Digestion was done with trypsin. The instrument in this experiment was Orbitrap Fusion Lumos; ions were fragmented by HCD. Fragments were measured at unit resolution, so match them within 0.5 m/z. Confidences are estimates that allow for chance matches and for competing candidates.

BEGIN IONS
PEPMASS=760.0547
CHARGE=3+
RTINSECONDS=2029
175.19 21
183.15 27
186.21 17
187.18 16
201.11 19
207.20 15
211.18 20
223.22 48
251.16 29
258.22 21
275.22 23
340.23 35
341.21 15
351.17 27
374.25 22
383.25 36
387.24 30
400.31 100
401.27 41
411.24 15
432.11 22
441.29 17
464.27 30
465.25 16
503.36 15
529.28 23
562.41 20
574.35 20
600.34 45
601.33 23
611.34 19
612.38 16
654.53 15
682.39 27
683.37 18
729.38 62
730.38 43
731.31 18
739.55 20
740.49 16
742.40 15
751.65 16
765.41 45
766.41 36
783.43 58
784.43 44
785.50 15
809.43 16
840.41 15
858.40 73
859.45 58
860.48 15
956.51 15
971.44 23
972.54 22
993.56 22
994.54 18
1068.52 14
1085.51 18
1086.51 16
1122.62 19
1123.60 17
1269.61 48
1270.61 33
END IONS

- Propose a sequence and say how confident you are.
  NVHLFATPLEANLEEAEPGAR (confidence 99%)

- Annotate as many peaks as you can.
  y1	175.19
y4	400.31
y5	529.28
y6	600.34
y7	729.38
y8	858.40
y9	971.44
y10	1085.51
b3	351.17
b4	464.27
b5	611.34
b6	682.39
b7	783.43
b9	993.56
b10	1122.62
b12 2+	654.53
y10-NH3	1068.52
y14-H2O 2+	739.55
b7-H2O	765.41
a2	186.21
y4-NH3 or b7-H2O 2+	383.25
y8-H2O or b15 2+	840.41
y6 M+1	601.33
b9 M+1	994.54

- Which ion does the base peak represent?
  Ion: y4. m/z: 400.31. Corresponds to the last 4 residues (PGAR), charge 1+.

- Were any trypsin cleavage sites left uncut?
  Zero missed sites.

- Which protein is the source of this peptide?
  Vascular endothelial growth factor receptor 3 (Flt4, P35917), residues 612 to 632.